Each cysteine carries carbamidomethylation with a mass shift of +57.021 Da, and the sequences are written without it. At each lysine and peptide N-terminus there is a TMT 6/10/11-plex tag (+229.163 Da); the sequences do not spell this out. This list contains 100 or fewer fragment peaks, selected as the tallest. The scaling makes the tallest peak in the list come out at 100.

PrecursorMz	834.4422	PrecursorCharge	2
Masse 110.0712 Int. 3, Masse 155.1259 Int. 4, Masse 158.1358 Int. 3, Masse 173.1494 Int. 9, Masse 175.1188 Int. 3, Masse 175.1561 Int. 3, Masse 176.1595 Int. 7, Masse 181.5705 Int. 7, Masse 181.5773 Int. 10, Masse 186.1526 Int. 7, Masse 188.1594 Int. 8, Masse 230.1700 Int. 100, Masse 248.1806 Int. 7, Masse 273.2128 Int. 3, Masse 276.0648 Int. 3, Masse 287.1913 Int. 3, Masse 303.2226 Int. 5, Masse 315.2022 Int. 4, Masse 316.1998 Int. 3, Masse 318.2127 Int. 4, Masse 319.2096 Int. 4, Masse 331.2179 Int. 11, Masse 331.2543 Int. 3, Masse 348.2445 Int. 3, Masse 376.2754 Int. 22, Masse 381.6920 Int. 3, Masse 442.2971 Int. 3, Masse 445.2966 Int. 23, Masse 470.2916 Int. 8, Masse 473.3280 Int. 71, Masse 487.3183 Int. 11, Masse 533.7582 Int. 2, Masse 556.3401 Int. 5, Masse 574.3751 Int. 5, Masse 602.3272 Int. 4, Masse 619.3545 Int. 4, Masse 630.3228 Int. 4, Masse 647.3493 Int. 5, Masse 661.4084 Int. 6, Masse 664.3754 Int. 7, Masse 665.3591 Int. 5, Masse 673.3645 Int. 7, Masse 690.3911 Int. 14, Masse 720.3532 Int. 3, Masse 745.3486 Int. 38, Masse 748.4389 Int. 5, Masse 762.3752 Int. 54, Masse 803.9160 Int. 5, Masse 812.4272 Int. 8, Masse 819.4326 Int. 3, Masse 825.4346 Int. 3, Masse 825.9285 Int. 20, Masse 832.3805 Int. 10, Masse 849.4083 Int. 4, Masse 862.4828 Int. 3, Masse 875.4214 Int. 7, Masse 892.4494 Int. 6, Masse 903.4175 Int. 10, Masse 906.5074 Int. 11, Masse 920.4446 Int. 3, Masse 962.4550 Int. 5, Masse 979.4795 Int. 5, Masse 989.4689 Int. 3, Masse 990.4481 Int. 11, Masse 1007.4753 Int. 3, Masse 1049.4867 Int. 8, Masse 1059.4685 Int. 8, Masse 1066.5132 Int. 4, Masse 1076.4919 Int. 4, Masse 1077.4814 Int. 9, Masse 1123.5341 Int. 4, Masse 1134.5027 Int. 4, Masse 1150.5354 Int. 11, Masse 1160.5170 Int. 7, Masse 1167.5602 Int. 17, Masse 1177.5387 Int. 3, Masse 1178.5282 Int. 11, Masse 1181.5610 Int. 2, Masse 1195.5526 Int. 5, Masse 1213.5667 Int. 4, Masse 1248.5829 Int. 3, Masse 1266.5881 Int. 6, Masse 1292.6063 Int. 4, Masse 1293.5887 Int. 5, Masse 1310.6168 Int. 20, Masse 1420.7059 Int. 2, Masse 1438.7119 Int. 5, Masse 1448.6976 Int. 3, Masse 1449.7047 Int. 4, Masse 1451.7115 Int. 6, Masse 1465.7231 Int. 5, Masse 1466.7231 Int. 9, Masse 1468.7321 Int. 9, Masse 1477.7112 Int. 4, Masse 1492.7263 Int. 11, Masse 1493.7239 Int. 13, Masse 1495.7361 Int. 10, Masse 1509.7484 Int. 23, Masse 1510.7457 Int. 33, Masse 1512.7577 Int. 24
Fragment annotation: 376.2754 [y1 +K], 473.3280 [y2 +P], 574.3751 [y3 +T], 661.4084 [y4 +S], 748.4389 [y5 +S], 906.5074 [y7 +SA], 1181.5610 [y9 +CD], 331.2179 [b1 +T], 487.3183 [b2 +R], 647.3493 [b3 +C], 762.3752 [b4 +D], 849.4083 [b5 +S], 920.4446 [b6 +A], 1007.4753 [b7 +S], 1195.5526 [b9 +ST], 1292.6063 [b10 +P], 470.2916 [b2-NH3], 630.3228 [b3-NH3], 745.3486 [b4-NH3], 832.3805 [b5-NH3], 903.4175 [b6-NH3], 989.4689 [b7-H2O], 990.4481 [b7-NH3], 1076.4919 [b8-H2O], 1077.4814 [b8-NH3], 1177.5387 [b9-H2O], 1178.5282 [b9-NH3], 303.2226 [a1], 619.3545 [a3], 892.4494 [a6], 979.4795 [a7], 1167.5602 [a9], 825.4346 [p-H2O^2], 825.9285 [p-NH3^2], 230.1700 [tag ion]
Leading candidate: TRCDSASSTPK
Confidence: secure, 99%
Formula: C62[13C]8H120N18[15N]2O24S | Monoisotopic mass: 1666.8714 Da | Matched intensity: 52% | Source protein: Rap1 GTPase-activating protein 2 (Rap1gap2, Q5SVL6) | Residues: 563-573 | Taxon: Mus musculus | Neutral mass: 1666.870 Da | Order not fixed by the main ion series: none

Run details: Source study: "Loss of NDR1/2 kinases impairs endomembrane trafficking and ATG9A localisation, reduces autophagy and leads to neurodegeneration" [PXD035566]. The sample derives from Mus musculus. Recorded for this sample: strain: C57BL/6J background; material: hippocampus; time: postnatal day 20; extract: total proteome (phospho-enrichment flow-through), high-pH reversed-phase fraction; tmt mix: 5 control and 5 Ndr1/2 double knockout hippocampi; fraction: high-pH fraction 4. Enzymatic digestion was performed using trypsin. Fragment spectra were generated by HCD and measured on Orbitrap Eclipse.